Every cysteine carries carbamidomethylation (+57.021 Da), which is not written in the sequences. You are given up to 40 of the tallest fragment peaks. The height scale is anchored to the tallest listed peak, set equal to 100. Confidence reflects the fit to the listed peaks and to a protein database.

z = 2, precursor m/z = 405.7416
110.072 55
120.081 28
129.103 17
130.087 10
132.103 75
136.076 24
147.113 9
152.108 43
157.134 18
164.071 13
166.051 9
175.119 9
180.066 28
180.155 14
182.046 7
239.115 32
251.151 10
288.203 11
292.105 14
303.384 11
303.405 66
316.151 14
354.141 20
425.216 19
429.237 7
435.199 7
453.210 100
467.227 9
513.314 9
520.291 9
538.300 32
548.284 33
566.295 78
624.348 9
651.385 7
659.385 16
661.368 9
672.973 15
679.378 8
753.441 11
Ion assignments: 132.103: y1 | 239.115: b2 | 354.141: b3 | 453.210: b4 | 566.295: b5 | 679.378: b6 | 435.199: b4-18 | 548.284: b5-18 | 661.368: b6-18 | 425.216: a4 | 538.300: a5 | 651.385: a6 | 316.151: int(TDV) | 429.237: int(TDVL) | 110.072: Imm-H
Best candidate: HTDVLIL
Estimated confidence: 98%
Competing matches: none close
Modifications: none
Molecular formula: C37H63N9O11
Theoretical neutral mass: 809.4647 Da
Mass error: +4.9 ppm
Cleavages seen: 5 of 6
Species: Drosophila melanogaster
Neutral mass: 809.469 Da

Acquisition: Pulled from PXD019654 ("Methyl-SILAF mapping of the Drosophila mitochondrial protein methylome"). The sample analysed here came from Drosophila melanogaster. The digestion used trypsin. For these spectra the fragmentation method was HCD.